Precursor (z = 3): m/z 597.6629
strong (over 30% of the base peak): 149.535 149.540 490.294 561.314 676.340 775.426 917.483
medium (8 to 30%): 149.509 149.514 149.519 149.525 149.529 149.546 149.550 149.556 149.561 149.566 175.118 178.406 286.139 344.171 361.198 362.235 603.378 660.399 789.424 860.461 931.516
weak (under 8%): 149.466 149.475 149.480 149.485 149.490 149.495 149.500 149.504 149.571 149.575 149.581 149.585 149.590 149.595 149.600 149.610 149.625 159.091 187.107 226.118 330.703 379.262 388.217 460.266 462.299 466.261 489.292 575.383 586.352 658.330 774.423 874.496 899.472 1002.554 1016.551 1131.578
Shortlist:
* (+304.21)-GQLGDVGALDTVWR: 0.99
Chemical formula: C73[13C]7H128N20[15N]2O24 | Monoisotopic mass: 1789.9647 Da | Precursor error: +1.2 ppm | Backbone bonds with an ion: 13 of 13 | Species: Homo sapiens | Residues the ladder does not order: none
Peaks accounted for: y1 175.118 | y2 361.198 | y3 460.266 | y4 561.314 | y5 676.340 | y6 789.424 | y7 860.461 | y8 917.483 | y9 1016.551 | y10 1131.578 | b1 362.235 | b2 490.294 | b3 603.378 | b4 660.399 | b5 775.426 | b6 874.496 | b7 931.516 | b8 1002.554 | y2-NH3 344.171 | y5-H2O 658.330 | y8-H2O 899.472 | b3-NH3 586.352 | a2 462.299 | a3 575.383 | int(LGD) 286.139 | imm. W 159.091

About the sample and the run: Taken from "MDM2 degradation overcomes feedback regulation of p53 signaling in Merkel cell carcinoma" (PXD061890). The sample derives from Homo sapiens. The proteins underwent trypsin digestion. Instrument used: Orbitrap Fusion Lumos. Fragmentation used: HCD.